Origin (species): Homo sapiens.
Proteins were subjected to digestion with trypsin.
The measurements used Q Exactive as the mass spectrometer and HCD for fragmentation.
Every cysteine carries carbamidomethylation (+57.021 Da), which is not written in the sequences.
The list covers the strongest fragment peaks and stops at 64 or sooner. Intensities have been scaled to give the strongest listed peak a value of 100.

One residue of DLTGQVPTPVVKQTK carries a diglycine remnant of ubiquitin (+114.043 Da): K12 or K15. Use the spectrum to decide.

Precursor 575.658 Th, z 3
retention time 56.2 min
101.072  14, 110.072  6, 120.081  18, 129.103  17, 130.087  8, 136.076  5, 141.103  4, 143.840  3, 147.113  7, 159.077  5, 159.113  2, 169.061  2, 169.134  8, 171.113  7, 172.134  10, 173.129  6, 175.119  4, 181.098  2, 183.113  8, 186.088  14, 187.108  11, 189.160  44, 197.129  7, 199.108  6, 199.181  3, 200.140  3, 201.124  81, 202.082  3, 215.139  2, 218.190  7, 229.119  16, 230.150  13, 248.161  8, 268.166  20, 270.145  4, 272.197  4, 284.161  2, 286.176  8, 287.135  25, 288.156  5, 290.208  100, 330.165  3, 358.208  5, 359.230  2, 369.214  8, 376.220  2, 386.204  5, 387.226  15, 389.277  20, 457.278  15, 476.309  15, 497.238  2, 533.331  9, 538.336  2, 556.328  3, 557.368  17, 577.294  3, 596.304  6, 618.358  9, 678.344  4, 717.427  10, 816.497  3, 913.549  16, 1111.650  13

On the basis of y1 at 147.113, y2 at 248.161 and y3 at 376.220, the site that fits is K12, not K15. Modified at K12: DLTGQVPTPVVK(+114.04)QTK.

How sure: secure, 99%
Peak labels:
ion	m/z
y1 +K	147.113
y2 +T	248.161
y3 +Q	376.220
y4 +K(+114.04)	618.358
y5 +V	717.427
y6 +V	816.497
y7 +P	913.549
y7²⁺	457.278
y9 +PT	1111.650
y9²⁺	556.328
b2 +DL	229.119
b3 +T	330.165
y1-H2O	129.103
y1-NH3	130.087
y2-H2O	230.150
y3-H2O	358.208
b5-H2O	497.238
b6-H2O	596.304
a2	201.124
internal TGQ	287.135
internal TGQV	386.204
internal PVVK(+114.04)	538.336
imm Q	101.072